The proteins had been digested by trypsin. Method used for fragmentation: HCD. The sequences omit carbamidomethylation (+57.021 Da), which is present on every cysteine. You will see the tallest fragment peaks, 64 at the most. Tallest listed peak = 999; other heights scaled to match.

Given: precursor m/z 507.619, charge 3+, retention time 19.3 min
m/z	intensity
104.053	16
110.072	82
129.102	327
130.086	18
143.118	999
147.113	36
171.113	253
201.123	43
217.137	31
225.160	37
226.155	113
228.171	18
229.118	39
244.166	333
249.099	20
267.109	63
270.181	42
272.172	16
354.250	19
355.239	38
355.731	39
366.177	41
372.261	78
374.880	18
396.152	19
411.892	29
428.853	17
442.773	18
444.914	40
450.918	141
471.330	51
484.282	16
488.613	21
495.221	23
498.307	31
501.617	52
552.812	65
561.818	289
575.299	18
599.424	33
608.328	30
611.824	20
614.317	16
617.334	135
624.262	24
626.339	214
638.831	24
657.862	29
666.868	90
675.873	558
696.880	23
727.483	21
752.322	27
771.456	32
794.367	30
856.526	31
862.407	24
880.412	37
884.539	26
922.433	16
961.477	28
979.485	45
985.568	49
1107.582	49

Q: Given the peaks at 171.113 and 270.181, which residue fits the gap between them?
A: The separation is 99.068, consistent with valine (V) at residue mass 99.068.

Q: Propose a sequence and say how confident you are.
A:
#1 GIVEHEEQKVKPK	near certain

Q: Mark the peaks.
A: 147.113 = y1; 244.166 = y2; 372.261 = y3; 471.330 = y4; 599.424 = y5; 727.483 = y6; 856.526 = y7; 985.568 = y8; 561.818 = y9^2; 626.339 = y10^2; 675.873 = y11^2; 450.918 = y11^3; 488.613 = y12^3; 171.113 = b2; 270.181 = b3; 794.367 = b7; 922.433 = b8; 575.299 = b10^2; 129.102 = y1-H2O; 130.086 = y1-NH3; 226.155 = y2-H2O; 354.250 = y3-H2O; 355.731 = y6-NH3^2; 484.282 = y8-H2O^2; 552.812 = y9-H2O^2; 617.334 = y10-H2O^2; 666.868 = y11-H2O^2; 143.118 = a2; 501.617 = precursor-H2O^3; 201.123 = int(VE-CO); 228.171 = int(KV); 229.118 = int(VE); 249.099 = int(EH-H2O); 267.109 = int(EH); 366.177 = int(VEH); 396.152 = int(EHE); 495.221 = int(VEHE); 110.072 = imm. H